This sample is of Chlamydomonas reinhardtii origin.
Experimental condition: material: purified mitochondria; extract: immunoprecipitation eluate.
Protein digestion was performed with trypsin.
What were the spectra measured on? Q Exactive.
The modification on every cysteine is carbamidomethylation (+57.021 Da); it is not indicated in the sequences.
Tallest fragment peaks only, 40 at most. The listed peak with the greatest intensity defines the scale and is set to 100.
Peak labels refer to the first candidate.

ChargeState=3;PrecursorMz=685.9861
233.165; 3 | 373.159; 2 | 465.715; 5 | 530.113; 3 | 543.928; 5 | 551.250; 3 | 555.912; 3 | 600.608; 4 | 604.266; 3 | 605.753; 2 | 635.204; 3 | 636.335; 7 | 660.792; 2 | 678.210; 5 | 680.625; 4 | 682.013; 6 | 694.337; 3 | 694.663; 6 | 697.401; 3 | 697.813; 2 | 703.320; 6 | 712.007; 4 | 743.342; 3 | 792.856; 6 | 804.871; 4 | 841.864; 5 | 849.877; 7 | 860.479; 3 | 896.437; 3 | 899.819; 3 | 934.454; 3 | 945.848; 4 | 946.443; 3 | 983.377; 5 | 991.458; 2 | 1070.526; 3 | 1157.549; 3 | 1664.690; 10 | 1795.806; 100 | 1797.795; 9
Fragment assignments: 233.165 (a2), 697.401 (y6), 792.856 (y13²⁺), 849.877 (y14²⁺), 1795.806 (y15)
Top candidate: FIPNYDAMDEYKKGDHL (0.90)
Modified residues: none
Chemical formula: C93H134N22O29S
Calculated monoisotopic mass: 2054.9408 Da
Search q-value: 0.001
From protein: NADH dehydrogenase [ubiquinone] 1 beta subcomplex subunit 9 (CHLRE_11g467668v5, Q6UKY8)
Location: 101-117
Neutral mass: 2054.936 Da